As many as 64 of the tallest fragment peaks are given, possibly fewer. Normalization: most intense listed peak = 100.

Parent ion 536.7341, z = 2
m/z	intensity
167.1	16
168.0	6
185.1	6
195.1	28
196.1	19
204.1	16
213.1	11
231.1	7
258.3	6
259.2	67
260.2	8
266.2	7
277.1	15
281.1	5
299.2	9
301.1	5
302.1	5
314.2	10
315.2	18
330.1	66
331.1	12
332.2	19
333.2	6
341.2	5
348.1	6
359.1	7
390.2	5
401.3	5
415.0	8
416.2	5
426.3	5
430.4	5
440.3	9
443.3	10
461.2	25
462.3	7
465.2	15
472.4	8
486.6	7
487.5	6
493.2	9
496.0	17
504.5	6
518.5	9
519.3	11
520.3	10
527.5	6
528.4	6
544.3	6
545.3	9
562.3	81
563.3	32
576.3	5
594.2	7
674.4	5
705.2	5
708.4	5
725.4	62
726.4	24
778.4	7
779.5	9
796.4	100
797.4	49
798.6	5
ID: EM[Oxidation]AYTEQGK (firm)
Mods: oxidation on M2 | Formula: C44H69N11O18S | Intensity explained: 66% | Stretches of unproven order: G8-K9
Peaks accounted for:
y2 204.1
b2-H2O 259.2
b2 277.1
y3-H2O 314.2
y3-NH3 315.2
b3-H2O 330.1
y3 332.2
b3 348.1
y4-H2O 443.3
y4 461.2
y4 M+1 462.3
y8++ 472.4
b4-H2O 493.2
y5-H2O 544.3
y5-NH3 545.3
y5 562.3
y5 M+1 563.3
b5-H2O 594.2
y6-NH3 708.4
y6 725.4
y6 M+1 726.4
y7-H2O 778.4
y7 796.4
y7 M+1 797.4

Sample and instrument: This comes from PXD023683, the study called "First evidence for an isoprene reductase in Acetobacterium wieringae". Sample conditions: organism: enrichment culture (Acetobacterium wieringae and Comamonas sp.); material: cells; medium: H2/bicarbonate minimal medium; treatment: no isoprene; time: 10 days. Protease: trypsin. Instrument: Orbitrap Fusion Lumos, HCD. Fragment tolerance: 0.5 m/z.